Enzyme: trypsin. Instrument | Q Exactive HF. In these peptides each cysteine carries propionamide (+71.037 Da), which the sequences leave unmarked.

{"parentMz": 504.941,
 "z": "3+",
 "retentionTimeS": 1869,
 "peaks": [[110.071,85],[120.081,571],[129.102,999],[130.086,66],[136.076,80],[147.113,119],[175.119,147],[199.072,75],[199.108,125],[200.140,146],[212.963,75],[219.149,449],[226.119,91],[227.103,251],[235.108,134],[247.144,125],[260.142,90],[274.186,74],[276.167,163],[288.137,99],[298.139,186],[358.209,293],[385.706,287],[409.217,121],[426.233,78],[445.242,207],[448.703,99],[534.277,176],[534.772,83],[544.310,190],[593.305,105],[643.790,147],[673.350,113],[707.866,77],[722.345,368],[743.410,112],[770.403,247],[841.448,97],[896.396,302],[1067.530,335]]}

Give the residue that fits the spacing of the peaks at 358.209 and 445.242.
The two peaks differ by 87.033; this matches serine (S), residue mass 87.032.

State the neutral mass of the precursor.
Mass (neutral) 1511.801 Da, computed as (m/z − 1.00728) × 3.

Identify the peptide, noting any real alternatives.
#1 VFAKPEAPEVSPNK (secure)

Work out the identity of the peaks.
120.081 is imm(F), 129.102 is y1-H2O, 130.086 is y1-NH3, 147.113 is y1, 199.108 is PE-CO internal, 200.140 is AK internal, 219.149 is a2, 227.103 is PE internal, 247.144 is b2, 298.139 is PEA internal, 358.209 is y3, 385.706 is y7 2+, 426.233 is AKPE internal, 445.242 is y4, 534.277 is y10 2+, 544.310 is y5, 673.350 is y6, 743.410 is b7, 770.403 is y7, 841.448 is y8, 1067.530 is y10